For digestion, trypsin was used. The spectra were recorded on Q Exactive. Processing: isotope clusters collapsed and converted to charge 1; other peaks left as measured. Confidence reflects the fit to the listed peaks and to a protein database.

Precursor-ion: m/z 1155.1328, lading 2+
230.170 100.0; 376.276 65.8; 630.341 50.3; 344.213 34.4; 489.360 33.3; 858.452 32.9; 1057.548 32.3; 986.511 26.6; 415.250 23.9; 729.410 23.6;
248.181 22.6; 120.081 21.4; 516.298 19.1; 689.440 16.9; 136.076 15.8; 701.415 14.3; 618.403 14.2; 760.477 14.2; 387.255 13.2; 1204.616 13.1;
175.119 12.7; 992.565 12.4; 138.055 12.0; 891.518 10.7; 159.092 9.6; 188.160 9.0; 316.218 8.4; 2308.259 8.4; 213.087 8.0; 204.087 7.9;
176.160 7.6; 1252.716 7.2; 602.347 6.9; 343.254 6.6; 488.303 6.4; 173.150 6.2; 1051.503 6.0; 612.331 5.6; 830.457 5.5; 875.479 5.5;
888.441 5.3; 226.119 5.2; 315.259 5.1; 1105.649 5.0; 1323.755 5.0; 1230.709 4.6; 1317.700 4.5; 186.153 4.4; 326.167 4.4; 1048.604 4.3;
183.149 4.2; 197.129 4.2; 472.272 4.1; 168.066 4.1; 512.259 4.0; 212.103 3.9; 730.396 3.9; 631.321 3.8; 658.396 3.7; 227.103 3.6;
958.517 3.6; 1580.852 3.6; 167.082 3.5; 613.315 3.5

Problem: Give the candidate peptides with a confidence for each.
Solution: (tmt)-NATNVEQAFLTMAAEIK(tmt) - 99%

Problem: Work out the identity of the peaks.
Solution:
mz,ion
120.081,immonium F
230.170,tag ion
316.218,a1
344.213,b1
376.276,y1
387.255,a2
415.250,b2
488.303,a3
489.360,y2
516.298,b3
602.347,a4
612.331,b4-H2O
613.315,b4-NH3
618.403,y3
630.341,b4
689.440,y4
701.415,a5
729.410,b5
760.477,y5
830.457,a6
858.452,b6
891.518,y6
958.517,a7
986.511,b7
992.565,y7
1057.548,b8
1105.649,y8
1204.616,b9
1252.716,y9
1317.700,b10
1323.755,y10
1580.852,y12

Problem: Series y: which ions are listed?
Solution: y1, y2, y3, y4, y5, y6, y7, y8, y9, y10 and y12.